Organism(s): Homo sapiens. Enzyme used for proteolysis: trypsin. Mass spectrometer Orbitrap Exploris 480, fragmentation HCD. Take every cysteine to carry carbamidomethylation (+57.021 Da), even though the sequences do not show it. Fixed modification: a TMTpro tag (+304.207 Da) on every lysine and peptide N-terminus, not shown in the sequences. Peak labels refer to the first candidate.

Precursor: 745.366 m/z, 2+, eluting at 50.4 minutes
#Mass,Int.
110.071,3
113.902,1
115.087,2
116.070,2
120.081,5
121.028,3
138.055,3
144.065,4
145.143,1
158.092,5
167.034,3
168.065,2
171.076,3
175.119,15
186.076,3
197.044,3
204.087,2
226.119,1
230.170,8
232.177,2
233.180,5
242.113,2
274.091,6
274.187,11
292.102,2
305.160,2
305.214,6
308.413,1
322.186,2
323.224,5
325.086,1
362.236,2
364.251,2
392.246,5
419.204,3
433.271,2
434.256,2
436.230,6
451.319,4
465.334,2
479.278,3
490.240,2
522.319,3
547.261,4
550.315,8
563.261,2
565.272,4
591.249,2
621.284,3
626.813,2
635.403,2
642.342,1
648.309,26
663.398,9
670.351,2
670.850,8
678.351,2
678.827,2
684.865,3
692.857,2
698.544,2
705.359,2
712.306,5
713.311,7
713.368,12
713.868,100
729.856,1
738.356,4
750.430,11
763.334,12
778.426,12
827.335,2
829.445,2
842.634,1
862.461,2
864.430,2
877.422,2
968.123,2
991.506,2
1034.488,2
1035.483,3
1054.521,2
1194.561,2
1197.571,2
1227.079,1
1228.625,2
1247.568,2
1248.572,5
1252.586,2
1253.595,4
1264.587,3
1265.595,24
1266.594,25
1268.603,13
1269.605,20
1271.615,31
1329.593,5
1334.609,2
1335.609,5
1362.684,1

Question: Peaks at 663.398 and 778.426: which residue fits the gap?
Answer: Observed difference: 115.028. Matching residue: aspartate (D). Residue mass: 115.027.

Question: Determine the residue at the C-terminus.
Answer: That is arginine (R).

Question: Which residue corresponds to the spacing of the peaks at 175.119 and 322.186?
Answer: Subtraction gives 147.067, which matches the residue mass of phenylalanine (F) (147.068).

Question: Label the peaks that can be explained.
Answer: 120.081 imm F, 158.092 y(1)-NH3, 175.119 y(1), 305.160 y(2)-NH3, 305.214 cleaved tag, 322.186 y(2), 364.251 a(1), 392.246 b(1), 419.204 y(3)-NH3, 436.230 y(3), 479.278 b(2), 522.319 a(3), 547.261 y(4)-H2O, 550.315 b(3), 565.272 y(4), 635.403 a(4), 648.309 y(5)-CH4SO, 663.398 b(4), 712.306 y(5), 713.368 parent-CH4SO^2, 750.430 a(5), 763.334 y(6)-CH4SO, 778.426 b(5), 827.335 y(6), 1034.488 y(9)-CH4SO

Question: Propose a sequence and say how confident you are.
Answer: SSALDM[Oxidation]ENFR (very strong)

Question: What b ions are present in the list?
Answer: b1, b2, b3, b4 and b5.

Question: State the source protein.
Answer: Inter-alpha-trypsin inhibitor heavy chain H2 (ITIH2, P19823), residues 157 to 166.

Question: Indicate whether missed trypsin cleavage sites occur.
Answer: Zero.